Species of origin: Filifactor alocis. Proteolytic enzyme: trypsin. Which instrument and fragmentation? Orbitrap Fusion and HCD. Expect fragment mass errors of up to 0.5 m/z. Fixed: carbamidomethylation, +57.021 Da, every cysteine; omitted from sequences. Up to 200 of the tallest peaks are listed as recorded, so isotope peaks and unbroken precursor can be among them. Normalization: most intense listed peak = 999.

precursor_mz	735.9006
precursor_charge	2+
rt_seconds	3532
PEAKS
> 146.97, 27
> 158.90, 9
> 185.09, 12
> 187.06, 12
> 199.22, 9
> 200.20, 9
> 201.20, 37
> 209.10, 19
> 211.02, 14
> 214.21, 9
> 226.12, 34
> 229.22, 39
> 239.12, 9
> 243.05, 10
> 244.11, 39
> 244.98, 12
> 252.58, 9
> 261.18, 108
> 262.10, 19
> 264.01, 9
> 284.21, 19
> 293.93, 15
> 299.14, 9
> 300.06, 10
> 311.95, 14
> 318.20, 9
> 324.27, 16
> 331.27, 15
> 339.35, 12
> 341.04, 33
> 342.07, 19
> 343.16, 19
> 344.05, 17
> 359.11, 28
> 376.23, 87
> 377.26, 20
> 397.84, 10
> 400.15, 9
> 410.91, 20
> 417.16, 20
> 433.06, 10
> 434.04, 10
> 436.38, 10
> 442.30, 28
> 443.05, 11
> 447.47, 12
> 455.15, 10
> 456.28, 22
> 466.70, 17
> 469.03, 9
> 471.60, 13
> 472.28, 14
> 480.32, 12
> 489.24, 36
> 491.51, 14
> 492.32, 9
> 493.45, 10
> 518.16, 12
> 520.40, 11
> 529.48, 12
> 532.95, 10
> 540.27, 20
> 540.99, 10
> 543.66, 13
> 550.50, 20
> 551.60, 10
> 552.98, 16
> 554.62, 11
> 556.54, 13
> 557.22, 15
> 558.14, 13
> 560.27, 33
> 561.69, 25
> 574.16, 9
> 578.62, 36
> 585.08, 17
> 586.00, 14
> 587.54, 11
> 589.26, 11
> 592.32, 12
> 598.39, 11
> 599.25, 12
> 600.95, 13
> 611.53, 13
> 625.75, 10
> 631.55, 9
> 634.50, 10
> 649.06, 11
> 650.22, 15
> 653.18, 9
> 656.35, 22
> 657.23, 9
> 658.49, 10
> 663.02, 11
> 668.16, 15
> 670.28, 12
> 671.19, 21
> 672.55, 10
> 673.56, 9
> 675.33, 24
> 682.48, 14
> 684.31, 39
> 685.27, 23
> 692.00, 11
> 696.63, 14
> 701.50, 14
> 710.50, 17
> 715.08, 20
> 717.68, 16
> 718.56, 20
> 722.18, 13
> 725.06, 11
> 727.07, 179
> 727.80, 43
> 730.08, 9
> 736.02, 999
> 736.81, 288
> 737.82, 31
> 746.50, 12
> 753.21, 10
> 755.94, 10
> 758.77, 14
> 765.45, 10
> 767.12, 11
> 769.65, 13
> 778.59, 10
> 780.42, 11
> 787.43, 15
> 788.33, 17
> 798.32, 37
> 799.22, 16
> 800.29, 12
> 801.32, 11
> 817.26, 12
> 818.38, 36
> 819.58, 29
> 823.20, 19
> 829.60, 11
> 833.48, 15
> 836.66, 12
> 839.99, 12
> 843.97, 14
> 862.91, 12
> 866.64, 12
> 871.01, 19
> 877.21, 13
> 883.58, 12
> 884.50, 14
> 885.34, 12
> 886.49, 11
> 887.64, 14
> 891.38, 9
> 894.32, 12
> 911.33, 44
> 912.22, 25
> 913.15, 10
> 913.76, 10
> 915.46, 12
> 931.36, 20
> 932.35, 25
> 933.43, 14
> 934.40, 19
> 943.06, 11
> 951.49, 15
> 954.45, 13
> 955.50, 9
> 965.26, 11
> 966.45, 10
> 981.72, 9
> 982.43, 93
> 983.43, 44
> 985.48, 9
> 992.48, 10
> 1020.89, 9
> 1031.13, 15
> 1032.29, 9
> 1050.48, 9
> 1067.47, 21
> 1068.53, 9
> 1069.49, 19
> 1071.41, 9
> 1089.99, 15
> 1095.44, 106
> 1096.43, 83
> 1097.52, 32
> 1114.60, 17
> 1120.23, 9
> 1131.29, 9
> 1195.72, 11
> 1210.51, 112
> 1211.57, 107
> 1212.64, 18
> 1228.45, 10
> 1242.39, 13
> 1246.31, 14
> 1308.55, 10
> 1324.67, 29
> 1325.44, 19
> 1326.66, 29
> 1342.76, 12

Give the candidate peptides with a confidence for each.
EADRLVNLALDNK
P(correct): 0.99

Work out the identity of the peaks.
146.97: y1 | 201.20: b2 | 244.11: y2-NH3 | 261.18: y2 | 359.11: y3-NH3 | 376.23: y3 | 377.26: y3 M+1 | 455.15: b4-NH3 | 489.24: y4 | 557.22: a5 | 560.27: y5 | 585.08: b5 | 684.31: b6 | 727.07: precursor-H2O++ | 780.42: b7-H2O | 787.43: y7 | 798.32: b7 | 799.22: b7 M+1 | 911.33: b8 | 912.22: b8 M+1 | 982.43: b9 | 983.43: b9 M+1 | 1095.44: b10 | 1096.43: b10 M+1 | 1210.51: b11 | 1211.57: b11 M+1 | 1324.67: b12

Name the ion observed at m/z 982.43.
m/z 982.43 is assigned as b9, that is, the first 9 residues (EADRLVNLA), charge 1+.